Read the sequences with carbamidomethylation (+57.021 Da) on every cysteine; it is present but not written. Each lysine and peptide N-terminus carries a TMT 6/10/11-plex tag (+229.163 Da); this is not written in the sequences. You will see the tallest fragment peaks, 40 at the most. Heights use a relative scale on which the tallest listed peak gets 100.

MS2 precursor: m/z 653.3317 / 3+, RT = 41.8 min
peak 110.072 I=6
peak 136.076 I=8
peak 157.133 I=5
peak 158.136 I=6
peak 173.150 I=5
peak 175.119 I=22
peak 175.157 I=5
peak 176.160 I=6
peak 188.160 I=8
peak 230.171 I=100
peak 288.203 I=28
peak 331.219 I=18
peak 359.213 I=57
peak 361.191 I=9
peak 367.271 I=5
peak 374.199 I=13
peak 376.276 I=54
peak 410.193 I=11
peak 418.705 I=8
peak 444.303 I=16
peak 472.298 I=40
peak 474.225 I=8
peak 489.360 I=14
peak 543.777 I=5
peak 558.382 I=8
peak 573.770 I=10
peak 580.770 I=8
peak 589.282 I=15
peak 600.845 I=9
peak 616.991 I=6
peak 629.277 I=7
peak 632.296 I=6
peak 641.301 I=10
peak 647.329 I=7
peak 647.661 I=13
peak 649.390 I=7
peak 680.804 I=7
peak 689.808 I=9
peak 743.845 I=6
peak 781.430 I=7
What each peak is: nothing assigned
Best match: unassigned
Observed mass: 1956.973 Da

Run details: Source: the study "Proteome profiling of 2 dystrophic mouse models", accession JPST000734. The sample comes from Mus musculus. The digestion used trypsin. The mass spectrometer used was Q Exactive, with HCD as the fragmentation method.